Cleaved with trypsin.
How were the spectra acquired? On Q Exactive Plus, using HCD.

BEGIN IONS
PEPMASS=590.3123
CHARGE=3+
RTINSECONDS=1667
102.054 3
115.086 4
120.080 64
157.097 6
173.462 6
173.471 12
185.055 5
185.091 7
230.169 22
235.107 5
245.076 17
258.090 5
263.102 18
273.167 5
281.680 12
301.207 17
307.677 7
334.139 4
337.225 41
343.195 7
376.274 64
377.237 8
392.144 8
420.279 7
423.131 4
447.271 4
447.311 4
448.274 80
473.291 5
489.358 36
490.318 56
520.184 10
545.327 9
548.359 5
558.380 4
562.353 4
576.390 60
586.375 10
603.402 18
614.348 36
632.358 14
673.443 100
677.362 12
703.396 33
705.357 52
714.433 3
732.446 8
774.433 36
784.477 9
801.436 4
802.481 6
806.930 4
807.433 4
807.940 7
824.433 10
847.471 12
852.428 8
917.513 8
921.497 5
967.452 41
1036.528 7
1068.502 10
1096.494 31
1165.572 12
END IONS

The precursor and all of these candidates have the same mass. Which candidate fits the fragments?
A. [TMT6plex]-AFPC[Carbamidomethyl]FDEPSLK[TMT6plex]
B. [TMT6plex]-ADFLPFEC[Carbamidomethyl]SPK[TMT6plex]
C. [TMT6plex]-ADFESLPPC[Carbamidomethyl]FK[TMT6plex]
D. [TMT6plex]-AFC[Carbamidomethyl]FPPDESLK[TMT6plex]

The peptide is [TMT6plex]-AFPC[Carbamidomethyl]FDEPSLK[TMT6plex] (A).

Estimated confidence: 99%
Labelled peaks: y1 +K[TMT6plex] 376.27, y2 +L 489.36, y3 +S 576.39, y4 +P 673.44, y4++ 337.23, y5 +E 802.48, y6 +D 917.51, b1 +[TMT6plex]-A 301.21, b2 +F 448.27, b3 +P 545.33, b4 +C[Carbamidomethyl] 705.36, b5 +F 852.43, b6 +D 967.45, b7 +E 1096.49, y3-H2O 558.38, y5-H2O 784.48, a2 420.28, a4 677.36, a5 824.43, a7 1068.50, int PS-CO 157.10, int PS 185.09, int FD-CO 235.11, int DE 245.08, int PC[Carbamidomethyl] 258.09, int FD 263.10, int FDE 392.14, int C[Carbamidomethyl]FD 423.13, int PC[Carbamidomethyl]FD 520.18, immonium E 102.05, immonium F 120.08, tag ion 230.17